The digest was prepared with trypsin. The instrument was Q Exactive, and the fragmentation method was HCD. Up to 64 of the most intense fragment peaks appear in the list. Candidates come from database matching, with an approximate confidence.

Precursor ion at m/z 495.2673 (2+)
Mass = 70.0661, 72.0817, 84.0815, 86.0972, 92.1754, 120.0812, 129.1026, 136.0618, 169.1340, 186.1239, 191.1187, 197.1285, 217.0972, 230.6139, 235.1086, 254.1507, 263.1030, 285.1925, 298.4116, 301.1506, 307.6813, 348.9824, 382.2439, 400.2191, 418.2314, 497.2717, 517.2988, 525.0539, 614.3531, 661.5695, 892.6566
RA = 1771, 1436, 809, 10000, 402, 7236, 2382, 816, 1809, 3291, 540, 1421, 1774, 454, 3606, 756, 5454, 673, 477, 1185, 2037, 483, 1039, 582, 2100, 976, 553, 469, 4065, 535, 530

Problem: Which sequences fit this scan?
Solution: {"FDLPVGKDV": "high"}

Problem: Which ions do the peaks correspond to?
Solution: 70.0661 is immonium P | 72.0817 is immonium V | 84.0815 is immonium K-NH3 | 86.0972 is immonium L/I | 120.0812 is immonium F | 169.1340 is int PV-CO | 186.1239 is int GK | 197.1285 is int PV | 235.1086 is a2+ | 254.1507 is int PVG | 263.1030 is b2+ | 285.1925 is int VGK | 301.1506 is int GKD | 307.6813 is y6++ | 382.2439 is int PVGK | 400.2191 is y4-H2O+ | 418.2314 is y4+ | 497.2717 is int PVGKD | 517.2988 is y5+ | 614.3531 is y6+